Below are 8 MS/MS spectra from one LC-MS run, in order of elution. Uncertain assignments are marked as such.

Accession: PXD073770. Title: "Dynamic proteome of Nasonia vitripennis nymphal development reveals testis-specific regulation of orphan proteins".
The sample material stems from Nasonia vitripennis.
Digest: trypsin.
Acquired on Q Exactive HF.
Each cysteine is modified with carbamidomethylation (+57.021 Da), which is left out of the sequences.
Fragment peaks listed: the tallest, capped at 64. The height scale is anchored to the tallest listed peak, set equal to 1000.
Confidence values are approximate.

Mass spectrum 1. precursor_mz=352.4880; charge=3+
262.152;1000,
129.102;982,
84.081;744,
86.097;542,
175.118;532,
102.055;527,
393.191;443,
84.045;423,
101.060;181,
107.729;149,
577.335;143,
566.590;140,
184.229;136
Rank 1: KM(ox)EEEMSR (85%) or KMEEEM(ox)SR (5%)
Marked peaks under the best match:
262.152;1000 [y2],
129.102;982 [unknown],
84.081;744 [K-NH3 immonium],
86.097;542 [unknown],
175.118;532 [y1],
102.055;527 [E immonium],
393.191;443 [y3],
84.045;423 [E-H2O immonium],
101.060;181 [unknown],
107.729;149 [unknown],
577.335;143 [unknown],
566.590;140 [unknown],
184.229;136 [unknown]

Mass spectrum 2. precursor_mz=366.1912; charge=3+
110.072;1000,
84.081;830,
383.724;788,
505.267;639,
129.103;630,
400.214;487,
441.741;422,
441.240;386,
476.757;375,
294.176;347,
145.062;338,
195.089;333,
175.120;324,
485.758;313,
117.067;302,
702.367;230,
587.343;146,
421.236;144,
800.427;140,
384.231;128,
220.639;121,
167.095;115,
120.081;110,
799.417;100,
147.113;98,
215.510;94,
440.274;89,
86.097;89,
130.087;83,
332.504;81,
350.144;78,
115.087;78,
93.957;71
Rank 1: SGADAHNLRR (90%)
Marked peaks:
110.072;1000 [H immonium],
84.081;830 [unknown],
383.724;788 [y6 2+],
505.267;639 [y9 2+],
129.103;630 [unknown],
400.214;487 [unknown],
441.741;422 [y7 2+ isotope],
441.240;386 [y7 2+],
476.757;375 [y8 2+],
294.176;347 [unknown],
145.062;338 [b2],
195.089;333 [unknown],
175.120;324 [y1],
485.758;313 [unknown],
117.067;302 [a2],
702.367;230 [unknown],
587.343;146 [unknown],
421.236;144 [unknown],
800.427;140 [unknown],
384.231;128 [unknown],
220.639;121 [unknown],
167.095;115 [unknown],
120.081;110 [unknown],
799.417;100 [unknown],
147.113;98 [unknown],
215.510;94 [unknown],
440.274;89 [unknown],
86.097;89 [L/I immonium],
130.087;83 [unknown],
332.504;81 [unknown],
350.144;78 [unknown],
115.087;78 [unknown],
93.957;71 [unknown]

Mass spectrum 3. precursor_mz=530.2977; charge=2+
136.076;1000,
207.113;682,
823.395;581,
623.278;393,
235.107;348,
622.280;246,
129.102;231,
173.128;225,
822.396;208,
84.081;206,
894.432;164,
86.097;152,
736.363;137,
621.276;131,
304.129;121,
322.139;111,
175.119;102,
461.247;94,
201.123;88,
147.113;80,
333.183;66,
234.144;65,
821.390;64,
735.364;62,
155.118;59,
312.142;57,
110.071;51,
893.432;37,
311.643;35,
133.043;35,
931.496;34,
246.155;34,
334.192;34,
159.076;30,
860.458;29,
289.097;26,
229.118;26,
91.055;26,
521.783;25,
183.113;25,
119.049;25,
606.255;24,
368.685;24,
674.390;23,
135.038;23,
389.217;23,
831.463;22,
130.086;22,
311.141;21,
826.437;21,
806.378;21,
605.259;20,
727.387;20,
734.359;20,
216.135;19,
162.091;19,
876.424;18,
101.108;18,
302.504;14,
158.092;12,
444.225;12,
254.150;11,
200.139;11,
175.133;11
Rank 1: KADAPMIVSK (90%)
Marked peaks:
136.076;1000 [unknown],
207.113;682 [unknown],
823.395;581 [unknown],
623.278;393 [unknown],
235.107;348 [unknown],
622.280;246 [unknown],
129.102;231 [y1-H2O],
173.128;225 [unknown],
822.396;208 [unknown],
84.081;206 [K-NH3 immonium],
894.432;164 [unknown],
86.097;152 [L/I immonium],
736.363;137 [unknown],
621.276;131 [unknown],
304.129;121 [unknown],
322.139;111 [unknown],
175.119;102 [unknown],
461.247;94 [unknown],
201.123;88 [unknown],
147.113;80 [y1],
333.183;66 [unknown],
234.144;65 [y2],
821.390;64 [unknown],
735.364;62 [unknown],
155.118;59 [unknown],
312.142;57 [unknown],
110.071;51 [unknown],
893.432;37 [unknown],
311.643;35 [unknown],
133.043;35 [unknown],
931.496;34 [y9],
246.155;34 [unknown],
334.192;34 [unknown],
159.076;30 [unknown],
860.458;29 [y8],
289.097;26 [unknown],
229.118;26 [unknown],
91.055;26 [unknown],
521.783;25 [precursor-NH3 2+],
183.113;25 [b2-NH3],
119.049;25 [unknown],
606.255;24 [unknown],
368.685;24 [unknown],
674.390;23 [y6],
135.038;23 [unknown],
389.217;23 [unknown],
831.463;22 [unknown],
130.086;22 [y1-NH3],
311.141;21 [unknown],
826.437;21 [b8],
806.378;21 [unknown],
605.259;20 [unknown],
727.387;20 [b7],
734.359;20 [unknown],
216.135;19 [y2-H2O],
162.091;19 [unknown],
876.424;18 [unknown],
101.108;18 [a1],
302.504;14 [unknown],
158.092;12 [unknown],
444.225;12 [unknown],
254.150;11 [unknown],
200.139;11 [b2],
175.133;11 [unknown]

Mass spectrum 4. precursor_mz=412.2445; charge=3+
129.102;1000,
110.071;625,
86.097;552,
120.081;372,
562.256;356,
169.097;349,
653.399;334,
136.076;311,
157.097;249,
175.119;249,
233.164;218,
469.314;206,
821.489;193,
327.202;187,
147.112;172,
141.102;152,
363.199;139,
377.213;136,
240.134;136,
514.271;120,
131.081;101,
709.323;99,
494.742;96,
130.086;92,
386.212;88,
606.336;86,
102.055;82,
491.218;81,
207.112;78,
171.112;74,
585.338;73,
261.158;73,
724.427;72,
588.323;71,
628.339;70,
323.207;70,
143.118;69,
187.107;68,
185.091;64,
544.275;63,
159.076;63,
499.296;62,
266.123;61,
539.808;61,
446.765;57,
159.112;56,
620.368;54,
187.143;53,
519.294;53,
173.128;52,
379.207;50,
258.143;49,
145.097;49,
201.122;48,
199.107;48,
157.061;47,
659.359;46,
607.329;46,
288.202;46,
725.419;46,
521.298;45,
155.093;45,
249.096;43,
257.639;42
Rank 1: GVVSAPAPSPPKK (99%)
Marked peaks:
129.102;1000 [a2],
110.071;625 [unknown],
86.097;552 [unknown],
120.081;372 [unknown],
562.256;356 [unknown],
169.097;349 [unknown],
653.399;334 [y6],
136.076;311 [unknown],
157.097;249 [b2],
175.119;249 [unknown],
233.164;218 [unknown],
469.314;206 [y4],
821.489;193 [y8],
327.202;187 [y6 2+],
147.112;172 [y1],
141.102;152 [unknown],
363.199;139 [unknown],
377.213;136 [unknown],
240.134;136 [internal APA],
514.271;120 [unknown],
131.081;101 [unknown],
709.323;99 [unknown],
494.742;96 [unknown],
130.086;92 [y1-NH3],
386.212;88 [unknown],
606.336;86 [unknown],
102.055;82 [unknown],
491.218;81 [unknown],
207.112;78 [unknown],
171.112;74 [unknown],
585.338;73 [unknown],
261.158;73 [unknown],
724.427;72 [y7],
588.323;71 [unknown],
628.339;70 [unknown],
323.207;70 [internal PPK],
143.118;69 [unknown],
187.107;68 [unknown],
185.091;64 [unknown],
544.275;63 [unknown],
159.076;63 [unknown],
499.296;62 [unknown],
266.123;61 [unknown],
539.808;61 [y11 2+],
446.765;57 [y9 2+],
159.112;56 [unknown],
620.368;54 [unknown],
187.143;53 [unknown],
519.294;53 [unknown],
173.128;52 [unknown],
379.207;50 [unknown],
258.143;49 [internal VSA],
145.097;49 [unknown],
201.122;48 [unknown],
199.107;48 [unknown],
157.061;47 [unknown],
659.359;46 [unknown],
607.329;46 [unknown],
288.202;46 [unknown],
725.419;46 [unknown],
521.298;45 [unknown],
155.093;45 [unknown],
249.096;43 [unknown],
257.639;42 [unknown]

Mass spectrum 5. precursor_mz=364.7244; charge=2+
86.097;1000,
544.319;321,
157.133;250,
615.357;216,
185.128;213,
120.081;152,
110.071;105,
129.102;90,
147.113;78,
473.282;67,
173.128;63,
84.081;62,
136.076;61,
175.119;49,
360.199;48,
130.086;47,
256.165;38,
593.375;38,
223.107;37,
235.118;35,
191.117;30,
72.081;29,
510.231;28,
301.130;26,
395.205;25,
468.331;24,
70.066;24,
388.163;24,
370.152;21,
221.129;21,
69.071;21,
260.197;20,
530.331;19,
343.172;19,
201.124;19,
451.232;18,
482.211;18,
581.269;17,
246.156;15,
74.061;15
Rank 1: IAALNAR (95%)
Marked peaks:
86.097;1000 [L/I immonium],
544.319;321 [y5],
157.133;250 [a2],
615.357;216 [y6],
185.128;213 [b2],
120.081;152 [unknown],
110.071;105 [unknown],
129.102;90 [unknown],
147.113;78 [unknown],
473.282;67 [y4],
173.128;63 [unknown],
84.081;62 [unknown],
136.076;61 [unknown],
175.119;49 [y1],
360.199;48 [y3],
130.086;47 [unknown],
256.165;38 [b3],
593.375;38 [unknown],
223.107;37 [unknown],
235.118;35 [unknown],
191.117;30 [unknown],
72.081;29 [unknown],
510.231;28 [unknown],
301.130;26 [unknown],
395.205;25 [unknown],
468.331;24 [unknown],
70.066;24 [unknown],
388.163;24 [unknown],
370.152;21 [unknown],
221.129;21 [unknown],
69.071;21 [unknown],
260.197;20 [unknown],
530.331;19 [unknown],
343.172;19 [y3-NH3],
201.124;19 [unknown],
451.232;18 [unknown],
482.211;18 [unknown],
581.269;17 [unknown],
246.156;15 [y2],
74.061;15 [unknown]

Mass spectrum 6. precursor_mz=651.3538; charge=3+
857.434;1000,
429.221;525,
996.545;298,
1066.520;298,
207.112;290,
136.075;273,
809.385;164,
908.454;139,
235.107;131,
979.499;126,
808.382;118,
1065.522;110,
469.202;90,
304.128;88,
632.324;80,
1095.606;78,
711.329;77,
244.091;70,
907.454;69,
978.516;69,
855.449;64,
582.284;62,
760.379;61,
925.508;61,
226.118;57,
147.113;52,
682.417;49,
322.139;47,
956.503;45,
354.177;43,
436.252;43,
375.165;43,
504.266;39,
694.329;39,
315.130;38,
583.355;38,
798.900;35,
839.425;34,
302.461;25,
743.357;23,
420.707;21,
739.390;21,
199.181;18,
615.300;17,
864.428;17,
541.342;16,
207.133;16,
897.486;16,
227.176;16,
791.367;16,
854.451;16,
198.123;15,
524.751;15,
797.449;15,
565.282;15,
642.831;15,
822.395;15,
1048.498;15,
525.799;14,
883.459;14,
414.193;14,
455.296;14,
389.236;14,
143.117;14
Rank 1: no confident match
Some peaks fit a peptide that may have been co-isolated: AYSAVNEEFAAK, 2+, precursor 650.31. Ions: y1 147.113, b2 235.107, b3 322.139, y4 436.252, y7 808.382, y8 907.454, y10 1065.522

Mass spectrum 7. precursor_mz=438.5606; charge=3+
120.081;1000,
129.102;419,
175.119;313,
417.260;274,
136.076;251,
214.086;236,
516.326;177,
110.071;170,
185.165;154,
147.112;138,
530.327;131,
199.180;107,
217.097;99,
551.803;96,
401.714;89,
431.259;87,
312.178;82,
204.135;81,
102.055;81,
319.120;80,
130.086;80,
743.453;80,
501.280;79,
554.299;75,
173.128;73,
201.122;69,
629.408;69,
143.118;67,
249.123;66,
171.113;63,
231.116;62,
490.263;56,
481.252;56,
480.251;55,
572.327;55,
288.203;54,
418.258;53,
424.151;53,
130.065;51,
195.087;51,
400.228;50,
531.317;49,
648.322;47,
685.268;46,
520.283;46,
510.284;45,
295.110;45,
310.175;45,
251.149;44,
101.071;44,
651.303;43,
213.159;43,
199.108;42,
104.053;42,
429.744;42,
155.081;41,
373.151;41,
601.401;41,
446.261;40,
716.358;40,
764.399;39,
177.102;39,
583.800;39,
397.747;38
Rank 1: FM(ox)EFNLVNKR (99%)
Marked peaks:
120.081;1000 [F immonium],
129.102;419 [unknown],
175.119;313 [y1],
417.260;274 [y3],
136.076;251 [unknown],
214.086;236 [unknown],
516.326;177 [y4],
110.071;170 [unknown],
185.165;154 [unknown],
147.112;138 [unknown],
530.327;131 [unknown],
199.180;107 [unknown],
217.097;99 [unknown],
551.803;96 [y9-CH4SO 2+],
401.714;89 [unknown],
431.259;87 [unknown],
312.178;82 [unknown],
204.135;81 [unknown],
102.055;81 [E immonium],
319.120;80 [unknown],
130.086;80 [unknown],
743.453;80 [y6],
501.280;79 [y8-H2O 2+],
554.299;75 [unknown],
173.128;73 [unknown],
201.122;69 [unknown],
629.408;69 [y5],
143.118;67 [unknown],
249.123;66 [unknown],
171.113;63 [unknown],
231.116;62 [unknown],
490.263;56 [unknown],
481.252;56 [unknown],
480.251;55 [unknown],
572.327;55 [unknown],
288.203;54 [unknown],
418.258;53 [unknown],
424.151;53 [b3],
130.065;51 [unknown],
195.087;51 [unknown],
400.228;50 [y3-NH3],
531.317;49 [unknown],
648.322;47 [unknown],
685.268;46 [b5],
520.283;46 [unknown],
510.284;45 [y8 2+],
295.110;45 [b2],
310.175;45 [unknown],
251.149;44 [unknown],
101.071;44 [unknown],
651.303;43 [unknown],
213.159;43 [unknown],
199.108;42 [unknown],
104.053;42 [M immonium],
429.744;42 [unknown],
155.081;41 [unknown],
373.151;41 [unknown],
601.401;41 [unknown],
446.261;40 [unknown],
716.358;40 [unknown],
764.399;39 [unknown],
177.102;39 [unknown],
583.800;39 [y9 2+],
397.747;38 [unknown]

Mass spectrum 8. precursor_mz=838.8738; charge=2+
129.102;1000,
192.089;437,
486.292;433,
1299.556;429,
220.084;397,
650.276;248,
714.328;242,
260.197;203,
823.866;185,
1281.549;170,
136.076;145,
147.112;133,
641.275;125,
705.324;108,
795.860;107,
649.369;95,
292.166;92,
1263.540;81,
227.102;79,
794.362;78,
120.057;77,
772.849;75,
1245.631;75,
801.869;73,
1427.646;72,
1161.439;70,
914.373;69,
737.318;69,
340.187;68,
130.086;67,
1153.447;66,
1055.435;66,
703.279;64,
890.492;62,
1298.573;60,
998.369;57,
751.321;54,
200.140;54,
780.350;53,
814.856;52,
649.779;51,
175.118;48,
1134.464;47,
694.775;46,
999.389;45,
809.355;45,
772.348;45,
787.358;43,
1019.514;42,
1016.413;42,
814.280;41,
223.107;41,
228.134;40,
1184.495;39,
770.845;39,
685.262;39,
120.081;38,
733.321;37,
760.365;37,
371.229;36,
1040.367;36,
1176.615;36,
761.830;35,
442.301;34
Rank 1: unassigned